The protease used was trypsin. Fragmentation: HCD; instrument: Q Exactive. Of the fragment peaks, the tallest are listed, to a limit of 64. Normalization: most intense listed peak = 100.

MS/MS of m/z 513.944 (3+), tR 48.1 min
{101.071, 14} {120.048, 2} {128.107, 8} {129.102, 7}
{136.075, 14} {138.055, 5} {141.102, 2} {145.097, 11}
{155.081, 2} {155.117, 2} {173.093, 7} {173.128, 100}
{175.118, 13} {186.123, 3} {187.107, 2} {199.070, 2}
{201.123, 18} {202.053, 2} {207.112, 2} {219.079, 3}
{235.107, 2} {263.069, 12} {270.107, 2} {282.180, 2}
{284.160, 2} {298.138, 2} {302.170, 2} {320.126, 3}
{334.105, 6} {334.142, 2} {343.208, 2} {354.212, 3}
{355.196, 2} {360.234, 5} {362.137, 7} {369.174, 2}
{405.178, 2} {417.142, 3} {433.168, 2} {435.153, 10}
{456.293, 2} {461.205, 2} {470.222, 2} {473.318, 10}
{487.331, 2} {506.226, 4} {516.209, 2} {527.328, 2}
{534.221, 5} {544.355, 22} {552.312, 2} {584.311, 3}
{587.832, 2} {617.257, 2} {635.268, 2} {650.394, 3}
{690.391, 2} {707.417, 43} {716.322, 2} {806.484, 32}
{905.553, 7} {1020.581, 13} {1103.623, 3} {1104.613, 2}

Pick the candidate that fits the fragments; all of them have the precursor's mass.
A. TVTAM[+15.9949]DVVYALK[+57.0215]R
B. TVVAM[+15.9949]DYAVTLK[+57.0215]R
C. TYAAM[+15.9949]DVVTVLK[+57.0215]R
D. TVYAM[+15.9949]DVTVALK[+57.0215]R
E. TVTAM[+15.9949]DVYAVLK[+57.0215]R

Answer: A
Ion types: b and y; matched: 13 for A, 4 for B, 3 for C, 5 for D and 10 for E.

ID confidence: 0.90
Fragment matches: 173.128 [a2], 707.417 [y5], 806.484 [y6], 544.355 [y4], 201.123 [b2], 136.075 [immonium Y], 1020.581 [y8], 175.118 [y1], 263.069 [internal-M[+15.9949]D], 145.097 [internal-TA-28], 435.153 [internal-TAM[+15.9949]D], 473.318 [y3], 905.553 [y7], 362.137 [internal-M[+15.9949]DV], 173.093 [internal-TA], 334.105 [internal-AM[+15.9949]D], 360.234 [y2], 354.212 [y5^2], 320.126 [internal-TAM[+15.9949]], 219.079 [internal-AM[+15.9949]], 584.311 [y9^2], 1103.623 [y9-64], 343.208 [y2-17], 617.257 [b6-18], 716.322 [b7-18], 690.391 [y5-17], 552.312 [y9-64^2], 355.196 [b4-18], 155.081 [internal-TA-18], 456.293 [y3-17], 302.170 [b3], 635.268 [b6], 235.107 [internal-YA], 207.112 [internal-YA-28], 527.328 [y4-17], 461.205 [internal-M[+15.9949]DVV], 284.160 [b3-18]